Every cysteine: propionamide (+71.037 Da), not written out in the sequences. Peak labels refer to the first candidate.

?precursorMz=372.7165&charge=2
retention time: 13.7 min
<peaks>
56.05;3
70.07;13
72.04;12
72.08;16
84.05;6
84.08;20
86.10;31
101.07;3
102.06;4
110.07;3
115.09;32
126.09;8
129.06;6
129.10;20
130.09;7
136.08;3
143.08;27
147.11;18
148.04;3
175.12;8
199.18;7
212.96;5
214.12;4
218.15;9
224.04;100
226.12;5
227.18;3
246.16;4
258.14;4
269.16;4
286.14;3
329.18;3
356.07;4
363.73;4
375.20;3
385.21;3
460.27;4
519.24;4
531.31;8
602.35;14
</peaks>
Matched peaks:
mz,ion
147.11,y1
218.15,y2
460.27,y4
531.31,y5
602.35,y6
143.08,b2
214.12,b3
129.10,y1-H2O
130.09,y1-NH3
329.18,y3-H2O
115.09,a2
385.21,internal-AALE
84.05,imm. E-H2O
84.08,imm. K-NH3
86.10,imm. L/I
102.06,imm. E
Candidate sequences:
1. AAAALEAK: 0.99
PTMs: none
Chemical formula: C32H57N9O11
Mass error: +0.9 ppm
Cleavages seen: 5 of 7
Source protein: Large ribosomal subunit protein uL4 (RPL4, Q58DW0)
Taxon: Bos taurus
Observed mass: 743.418 Da
Stretches of unproven order: L5-E6

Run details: The specimen is from Bos taurus. Recorded for this sample: strain: German Holstein; material: kidney cortex and medulla; medium: total mixed ration, 15% crude protein. Proteins were digested with trypsin. The data come from Q Exactive HF.